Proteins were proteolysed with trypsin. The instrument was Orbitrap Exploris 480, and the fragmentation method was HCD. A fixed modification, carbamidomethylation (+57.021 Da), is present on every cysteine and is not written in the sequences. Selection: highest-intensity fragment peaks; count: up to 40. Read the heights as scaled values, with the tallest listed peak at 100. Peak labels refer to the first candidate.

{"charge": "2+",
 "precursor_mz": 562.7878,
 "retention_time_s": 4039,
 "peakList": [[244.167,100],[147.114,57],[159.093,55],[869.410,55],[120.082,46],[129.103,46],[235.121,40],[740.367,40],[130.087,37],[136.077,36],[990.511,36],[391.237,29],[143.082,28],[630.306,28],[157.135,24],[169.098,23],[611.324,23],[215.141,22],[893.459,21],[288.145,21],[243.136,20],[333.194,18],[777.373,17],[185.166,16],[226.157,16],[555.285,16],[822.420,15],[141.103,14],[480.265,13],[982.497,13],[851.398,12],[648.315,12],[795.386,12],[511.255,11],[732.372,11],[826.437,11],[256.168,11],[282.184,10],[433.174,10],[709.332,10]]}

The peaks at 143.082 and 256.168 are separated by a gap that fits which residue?
Observed 113.086, residue mass 113.084, matched to leucine or isoleucine (L/I).

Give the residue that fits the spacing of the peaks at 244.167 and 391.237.
The distance between the peaks is 147.070, which fits the residue mass of phenylalanine (F), 147.068.

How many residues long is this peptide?
10 residues in total.

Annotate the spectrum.
y1 +K at 147.11, y2 +P at 244.17, y3 +F at 391.24, y5 +GY at 611.32, y6 +E at 740.37, y7 +E at 869.41, y8 +I at 982.50, b2 +AA at 143.08, b3 +I at 256.17, y1-H2O at 129.10, y1-NH3 at 130.09, y2-H2O at 226.16, y7-H2O at 851.40, IE-CO internal at 215.14, IE internal at 243.14, imm F at 120.08, imm Y at 136.08

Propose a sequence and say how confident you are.
1. AAIEEGYFPK (0.99)

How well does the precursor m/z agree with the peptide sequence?
The theoretical m/z is 562.7848, which gives an error of +5.4 ppm.

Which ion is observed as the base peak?
That peak, m/z 244.167, is y2: the last 2 residues (PK), charge 1+.